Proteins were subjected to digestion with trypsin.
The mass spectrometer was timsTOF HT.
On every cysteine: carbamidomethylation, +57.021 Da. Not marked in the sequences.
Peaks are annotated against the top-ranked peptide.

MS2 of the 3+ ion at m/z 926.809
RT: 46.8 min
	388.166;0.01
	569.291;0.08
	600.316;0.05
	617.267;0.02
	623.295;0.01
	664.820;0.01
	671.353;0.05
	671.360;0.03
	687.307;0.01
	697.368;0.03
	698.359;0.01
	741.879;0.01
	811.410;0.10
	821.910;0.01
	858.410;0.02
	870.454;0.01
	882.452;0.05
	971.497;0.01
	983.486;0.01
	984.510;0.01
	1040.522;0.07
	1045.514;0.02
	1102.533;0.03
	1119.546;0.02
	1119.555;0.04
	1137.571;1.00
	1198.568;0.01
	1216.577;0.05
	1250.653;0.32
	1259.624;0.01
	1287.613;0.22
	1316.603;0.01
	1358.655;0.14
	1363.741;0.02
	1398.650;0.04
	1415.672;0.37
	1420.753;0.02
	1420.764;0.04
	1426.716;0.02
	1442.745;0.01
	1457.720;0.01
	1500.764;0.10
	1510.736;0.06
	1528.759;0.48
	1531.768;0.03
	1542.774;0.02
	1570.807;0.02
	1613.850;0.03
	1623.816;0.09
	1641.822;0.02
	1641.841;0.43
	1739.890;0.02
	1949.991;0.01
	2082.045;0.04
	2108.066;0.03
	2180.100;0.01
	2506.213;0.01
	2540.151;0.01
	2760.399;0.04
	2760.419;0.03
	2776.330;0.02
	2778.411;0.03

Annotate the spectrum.
ion	m/z
y(5)+	697.368
y(6)+ +N	811.410
y(9)+ +GTA	1040.522
y(10)+ +P	1137.571
y(10)++	569.291
y(11)+ +L	1250.653
y(12)+ +I	1363.741
y(13)+ +G	1420.764
y(20)+	2108.066
b(3)+ +SYH	388.166
b(5)+ +LV	600.316
b(6)+ +A	671.353
b(8)+ +PN	882.452
b(9)+ +Y	1045.514
b(10)+ +G	1102.533
b(11)+ +N	1216.577
b(12)+ +A	1287.613
b(13)+ +A	1358.655
b(14)+ +G	1415.672
b(15)+ +I	1528.759
b(16)+ +L	1641.841
b(20)++	984.510
b(21)+ +N	2082.045
y(10)-H2O+	1119.555
b(11)-H2O+	1198.568
b(14)-NH3+	1398.650
b(15)-H2O+	1510.736
b(20)-H2O+	1949.991
a(12)+	1259.624
a(15)+	1500.764
a(16)+	1613.850
parent+	2778.411
PNYGNA internal	617.267

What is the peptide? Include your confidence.
  SYHLVAPNYGNAAGILPGTANPYYVR, 0.99

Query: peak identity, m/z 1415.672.
m/z: 1415.672 | Ion: b(14)+ | Description: the first 14 residues (SYHLVAPNYGNAAG), charge 1+

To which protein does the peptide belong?
G-D-S-L family lipolytic protein (D1632_02815, A0A3M7LH98), residues 149 to 174.

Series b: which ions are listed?
b3, b5, b6, b8, b9, b10, b11, b12, b13, b14, b15, b16, b20 and b21.

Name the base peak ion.
Identity of m/z 1137.571: y(10)+ - the last 10 residues (PGTANPYYVR), charge 1+.